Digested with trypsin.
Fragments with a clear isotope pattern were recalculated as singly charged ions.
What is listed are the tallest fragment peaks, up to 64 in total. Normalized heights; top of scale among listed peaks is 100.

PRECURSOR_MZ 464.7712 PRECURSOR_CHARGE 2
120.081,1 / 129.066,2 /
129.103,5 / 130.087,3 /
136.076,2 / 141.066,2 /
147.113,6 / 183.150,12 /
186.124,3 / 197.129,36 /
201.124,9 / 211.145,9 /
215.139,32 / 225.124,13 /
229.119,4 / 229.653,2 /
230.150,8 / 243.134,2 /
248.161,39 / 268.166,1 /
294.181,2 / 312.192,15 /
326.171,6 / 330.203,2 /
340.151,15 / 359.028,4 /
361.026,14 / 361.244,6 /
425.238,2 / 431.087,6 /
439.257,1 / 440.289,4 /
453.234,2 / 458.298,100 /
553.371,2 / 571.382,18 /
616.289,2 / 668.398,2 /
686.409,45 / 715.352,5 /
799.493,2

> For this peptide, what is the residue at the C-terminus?
Lysine, symbol K.

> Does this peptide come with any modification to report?
No modification to report.

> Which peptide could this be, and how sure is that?
ELDLPITK - almost certain

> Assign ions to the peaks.
129.103 [y1-H2O], 130.087 [y1-NH3], 147.113 [y1], 183.150 [internal-LP-CO], 201.124 [internal-LD-CO], 211.145 [internal-LP], 215.139 [a2], 225.124 [b2-H2O], 229.119 [internal-LD], 229.653 [y4^2], 230.150 [y2-H2O], 243.134 [b2], 248.161 [y2], 294.181 [internal-PIT-H2O], 312.192 [internal-PIT], 326.171 [internal-DLP], 340.151 [b3-H2O], 361.244 [y3], 439.257 [internal-LDLP], 440.289 [y4-H2O], 453.234 [b4-H2O], 458.298 [y4], 553.371 [y5-H2O], 571.382 [y5], 668.398 [y6-H2O], 686.409 [y6], 799.493 [y7]

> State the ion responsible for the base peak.
At m/z 458.298: y4, corresponding to the last 4 residues (PITK), charge 1+.

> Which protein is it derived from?
pseudouridine 5'-phosphatase (LOC113499518, A0A7E5W575, Trichoplusia ni), residues 62 to 69.

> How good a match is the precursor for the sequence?
By calculation the m/z is 464.7711, which means an error of +0.2 ppm.